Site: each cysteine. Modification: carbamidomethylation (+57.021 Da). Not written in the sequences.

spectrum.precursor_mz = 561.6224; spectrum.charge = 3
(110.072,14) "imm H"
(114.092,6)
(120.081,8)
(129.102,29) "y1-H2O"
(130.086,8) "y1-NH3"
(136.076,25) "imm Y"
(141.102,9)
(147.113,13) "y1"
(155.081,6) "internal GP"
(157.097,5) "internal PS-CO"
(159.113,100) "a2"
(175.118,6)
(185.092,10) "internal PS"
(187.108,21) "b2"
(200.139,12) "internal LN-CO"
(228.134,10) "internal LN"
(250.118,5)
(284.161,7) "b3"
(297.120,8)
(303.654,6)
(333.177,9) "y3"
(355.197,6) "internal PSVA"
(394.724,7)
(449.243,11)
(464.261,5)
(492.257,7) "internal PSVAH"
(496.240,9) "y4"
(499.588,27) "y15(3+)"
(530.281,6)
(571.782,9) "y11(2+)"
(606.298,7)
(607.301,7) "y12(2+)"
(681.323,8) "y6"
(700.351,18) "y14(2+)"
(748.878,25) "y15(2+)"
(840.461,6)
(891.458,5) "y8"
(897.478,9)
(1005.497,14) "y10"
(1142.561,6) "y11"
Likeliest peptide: SVPSVAHGGPLNAYGEK
Reliability: 0.99
Chemical formula: C74H115N21O24 | Calculated mass: 1681.8424 Da | Mass error: +1.8 ppm | Matched intensity: 81% | Bond coverage: 10 of 16 | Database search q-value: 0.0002 | Neutral mass: 1681.845 Da

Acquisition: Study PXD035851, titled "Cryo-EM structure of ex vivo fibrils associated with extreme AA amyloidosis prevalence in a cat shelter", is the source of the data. The origin of the sample is Felis catus. Kidney amyloid fibrils extracted by collagenase digestion, Tris-EDTA homogenisation and water extraction; urea/DTT solubilised, alkylated, trypsin digested, C18 cleanup; nanoLC C18 70 min gradient, Q Exactive positive mode, top-10 HCD DDA. Sample details: strain: domestic short hair; material: kidney; health: AA amyloidosis with renal failure; setting: animal shelter. For digestion, trypsin was used. Run on Q Exactive, fragmented with HCD.